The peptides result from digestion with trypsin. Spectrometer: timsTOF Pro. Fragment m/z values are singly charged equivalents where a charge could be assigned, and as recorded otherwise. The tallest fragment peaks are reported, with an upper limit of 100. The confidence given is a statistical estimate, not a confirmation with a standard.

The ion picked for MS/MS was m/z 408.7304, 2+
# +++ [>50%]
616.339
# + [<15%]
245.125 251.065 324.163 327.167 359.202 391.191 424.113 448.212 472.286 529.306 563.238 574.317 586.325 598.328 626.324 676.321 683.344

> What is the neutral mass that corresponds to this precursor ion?
815.446 Da [(m/z − 1.00728) × 2].

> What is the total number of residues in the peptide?
8 amino acid residues.

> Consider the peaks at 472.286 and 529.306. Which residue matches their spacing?
Gap: 57.020 | Match: glycine (G) | Residue mass: 57.021

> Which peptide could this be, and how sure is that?
1) SISGIPSR (99%)

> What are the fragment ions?
245.125: y_2-NH3; 327.167: b_4-H2O; 359.202: y_3; 472.286: y_4; 529.306: y_5; 598.328: y_6-H2O; 616.339: y_6

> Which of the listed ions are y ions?
y3, y4, y5 and y6.

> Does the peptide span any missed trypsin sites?
Missed sites: 0.